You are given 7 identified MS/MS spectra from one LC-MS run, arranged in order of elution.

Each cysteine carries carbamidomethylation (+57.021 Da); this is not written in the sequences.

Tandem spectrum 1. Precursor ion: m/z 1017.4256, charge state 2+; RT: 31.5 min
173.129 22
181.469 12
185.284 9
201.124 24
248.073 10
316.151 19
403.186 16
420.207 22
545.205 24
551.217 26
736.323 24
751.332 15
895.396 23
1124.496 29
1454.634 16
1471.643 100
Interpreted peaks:
  173.129 a2
  201.124 b2
  248.073 int SC
  316.151 b3
  403.186 b4
  545.205 b5-18
  551.217 y4
  736.323 y13^2
  751.332 y6
  895.396 y8
  1124.496 y10
  1454.634 y13-17
  1471.643 y13
Peptide call: SIDSCPSYTQGSTVCDEK
How sure: 0.90

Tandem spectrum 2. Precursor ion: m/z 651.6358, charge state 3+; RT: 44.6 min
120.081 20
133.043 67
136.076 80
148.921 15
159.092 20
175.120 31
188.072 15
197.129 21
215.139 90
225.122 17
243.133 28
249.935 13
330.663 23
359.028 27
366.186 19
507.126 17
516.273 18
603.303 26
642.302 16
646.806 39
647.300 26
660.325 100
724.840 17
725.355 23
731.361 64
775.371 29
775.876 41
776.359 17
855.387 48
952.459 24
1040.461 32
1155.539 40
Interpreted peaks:
  120.081 immonium F
  133.043 immonium C(cam)
  136.076 immonium Y
  175.120 y1
  215.139 a2
  225.122 b2-18
  243.133 b2
  330.663 y6^2
  366.186 y7^2
  516.273 y4
  603.303 y5
  642.302 b6-18
  646.806 y12^2
  660.325 y6
  724.840 y14^2
  731.361 y7
  775.371 y15^2
  775.876 y15^2 M+1
  855.387 y16^2
  1040.461 b10-18
  1155.539 y11
Peptide call: ELCTGVHGFGYAGSGFHR isolated at M+1
How sure: 0.99

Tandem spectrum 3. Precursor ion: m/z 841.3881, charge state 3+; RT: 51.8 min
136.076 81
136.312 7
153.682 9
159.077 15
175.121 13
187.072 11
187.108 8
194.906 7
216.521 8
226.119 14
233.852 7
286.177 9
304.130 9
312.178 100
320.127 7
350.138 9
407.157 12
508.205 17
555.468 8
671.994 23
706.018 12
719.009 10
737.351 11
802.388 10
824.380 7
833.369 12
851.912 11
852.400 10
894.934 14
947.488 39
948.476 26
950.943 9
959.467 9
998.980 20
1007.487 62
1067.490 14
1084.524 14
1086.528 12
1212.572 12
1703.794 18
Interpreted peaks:
  136.076 immonium Y
  159.077 a2
  175.121 y1
  187.072 b2
  226.119 int PQ
  312.178 y2
  350.138 b3
  407.157 b4
  508.205 b5
  737.351 y5
  894.934 y15^2
  947.488 y7
  998.980 y17-17^2
  1007.487 y17^2
  1067.490 y8-17
  1084.524 y8
  1086.528 y19^2
  1212.572 y10
Peptide call: DAYGTPQGENLYGAHPIYFDHR isolated at M+1
How sure: 0.99

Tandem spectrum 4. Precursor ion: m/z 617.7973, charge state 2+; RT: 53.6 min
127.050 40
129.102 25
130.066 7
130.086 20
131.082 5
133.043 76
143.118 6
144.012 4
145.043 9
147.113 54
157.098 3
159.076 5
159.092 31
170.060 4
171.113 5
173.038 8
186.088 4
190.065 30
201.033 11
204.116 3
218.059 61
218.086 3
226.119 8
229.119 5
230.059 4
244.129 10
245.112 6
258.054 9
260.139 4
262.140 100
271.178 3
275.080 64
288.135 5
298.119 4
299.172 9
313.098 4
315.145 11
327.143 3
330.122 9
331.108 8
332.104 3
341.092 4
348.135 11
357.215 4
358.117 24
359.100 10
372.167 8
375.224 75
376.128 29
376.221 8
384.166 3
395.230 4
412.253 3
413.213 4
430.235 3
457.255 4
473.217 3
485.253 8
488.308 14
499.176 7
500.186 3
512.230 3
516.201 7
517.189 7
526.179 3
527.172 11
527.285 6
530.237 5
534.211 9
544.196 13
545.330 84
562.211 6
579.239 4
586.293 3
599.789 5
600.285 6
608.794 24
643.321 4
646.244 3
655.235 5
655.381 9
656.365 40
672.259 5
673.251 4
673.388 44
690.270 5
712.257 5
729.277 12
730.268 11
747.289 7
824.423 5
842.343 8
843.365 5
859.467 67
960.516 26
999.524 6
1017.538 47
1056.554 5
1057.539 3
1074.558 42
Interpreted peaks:
  129.102 y1-18
  130.086 y1-17
  131.082 int GT-28
  133.043 a1
  143.118 int GI-28
  147.113 y1
  159.076 int GT
  159.092 immonium W
  171.113 int GI
  186.088 int QG
  190.065 a2
  218.059 b2
  229.119 int ID
  244.129 y2-18
  245.112 y2-17
  260.139 int TW-28
  262.140 y2
  275.080 b3
  288.135 int TW
  299.172 int QGI
  315.145 int WQ
  348.135 a4
  357.215 y3-18
  358.117 b4-18
  372.167 int WQG
  375.224 y3
  376.128 b4
  412.253 int QGII
  430.235 y7^2
  473.217 int GTWQ
  485.253 int WQGI
  488.308 y4
  534.211 a5
  544.196 b5-18
  545.330 y5
  562.211 b5
  608.794 parent-18^2
  655.381 y6-18
  656.365 y6-17
  672.259 b6-18
  673.388 y6
  690.270 b6
  729.277 b7-18
  730.268 b7-17
  747.289 b7
  859.467 y7
  960.516 y8
  999.524 y9-18
  1017.538 y9
  1056.554 y10-18
  1057.539 y10-17
  1074.558 y10
Peptide call: CGGTWQGIIDK
How sure: 0.99

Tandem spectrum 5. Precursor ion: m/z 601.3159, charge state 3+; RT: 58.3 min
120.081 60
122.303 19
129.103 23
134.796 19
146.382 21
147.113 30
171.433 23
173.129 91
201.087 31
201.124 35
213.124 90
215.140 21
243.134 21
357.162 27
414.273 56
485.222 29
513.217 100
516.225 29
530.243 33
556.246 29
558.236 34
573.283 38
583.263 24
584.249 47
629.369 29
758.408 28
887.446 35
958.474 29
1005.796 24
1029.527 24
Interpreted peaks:
  129.103 y1-18
  147.113 y1
  173.129 a2
  201.124 b2
  414.273 y4
  629.369 y6
  758.408 y7
  887.446 y8
  958.474 y9
  1029.527 y10
Peptide call: TVSELEIAAEETNPGLK isolated at M+1
How sure: 0.99

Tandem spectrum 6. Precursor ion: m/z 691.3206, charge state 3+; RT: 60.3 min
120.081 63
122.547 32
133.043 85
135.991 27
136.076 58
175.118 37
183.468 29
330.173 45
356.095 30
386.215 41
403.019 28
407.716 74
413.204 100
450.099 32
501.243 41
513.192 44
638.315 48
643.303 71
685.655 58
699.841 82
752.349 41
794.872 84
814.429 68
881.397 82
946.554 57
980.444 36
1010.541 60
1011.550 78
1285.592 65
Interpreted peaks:
  120.081 immonium F
  133.043 a1
  175.118 y1
  386.215 y3
  501.243 y4
  643.303 y11^2
  685.655 parent-17^3
  699.841 y12^2
  752.349 y6
  881.397 y7
  980.444 y8
  1285.592 y11
Peptide call: CPDSTLLGTFVENHDNPR
How sure: 0.90

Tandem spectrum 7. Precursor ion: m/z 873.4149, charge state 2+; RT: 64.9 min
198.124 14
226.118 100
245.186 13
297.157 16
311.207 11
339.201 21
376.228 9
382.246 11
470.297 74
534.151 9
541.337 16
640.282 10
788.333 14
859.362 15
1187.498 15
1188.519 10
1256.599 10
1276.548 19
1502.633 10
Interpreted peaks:
  198.124 int PQ-28
  226.118 int PQ
  245.186 y2
  297.157 int APQ
  339.201 int PQI
  470.297 y4
  541.337 y5
  788.333 b7
  859.362 b8
  1187.498 b11-18
  1276.548 b12
Peptide call: ALGEECQACSVAPQIL
How sure: 0.90

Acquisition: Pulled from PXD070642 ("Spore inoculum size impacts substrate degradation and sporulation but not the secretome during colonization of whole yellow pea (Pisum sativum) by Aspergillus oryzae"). Organisms in this study: Lathyrus oleraceus and Aspergillus oryzae RIB40. The study asks how spore inoculum size affects solid-state fermentation of whole yellow pea by Aspergillus oryzae, grown for 7 days. Aqueous extracts of colonized peas from different inoculum sizes were compared by secretome proteomics, alongside enzyme assays, colonization, biomass loss and sporulation. The sample: material: aqueous extract of colonized pea; time: 7 days; medium: whole yellow pea (solid-state fermentation). Enzyme: trypsin. For these measurements the instrument was Orbitrap Exploris 480.